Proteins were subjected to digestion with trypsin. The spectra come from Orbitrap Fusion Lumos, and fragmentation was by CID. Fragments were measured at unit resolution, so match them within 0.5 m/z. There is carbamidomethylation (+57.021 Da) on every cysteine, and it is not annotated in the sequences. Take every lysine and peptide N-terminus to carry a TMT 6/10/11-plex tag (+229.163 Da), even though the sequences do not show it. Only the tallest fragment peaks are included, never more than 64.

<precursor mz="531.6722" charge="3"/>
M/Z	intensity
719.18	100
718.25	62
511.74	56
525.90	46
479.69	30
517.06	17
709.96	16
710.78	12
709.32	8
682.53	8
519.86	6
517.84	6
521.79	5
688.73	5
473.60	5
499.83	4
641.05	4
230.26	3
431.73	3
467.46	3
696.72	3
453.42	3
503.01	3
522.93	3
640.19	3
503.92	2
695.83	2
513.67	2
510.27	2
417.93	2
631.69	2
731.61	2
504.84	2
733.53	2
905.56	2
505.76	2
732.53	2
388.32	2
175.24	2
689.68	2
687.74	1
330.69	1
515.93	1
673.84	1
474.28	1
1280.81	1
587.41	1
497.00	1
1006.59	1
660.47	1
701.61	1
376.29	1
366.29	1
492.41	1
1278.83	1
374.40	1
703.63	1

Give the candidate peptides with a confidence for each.
KTSSAAGKR - confident, 99%

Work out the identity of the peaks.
{"525.90": "precursor-H2O^3", "709.96": "b8^2", "431.73": "b4^2", "467.46": "b5^2", "453.42": "y7^2", "503.01": "b6^2", "1006.59": "y8"}

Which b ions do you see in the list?
b4, b5, b6 and b8.

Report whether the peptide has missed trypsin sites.
The sequence shows 2: after K1 and K8.

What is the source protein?
H1.3 linker histone, cluster member (H4f3, M0R7B4), residues 26 to 34.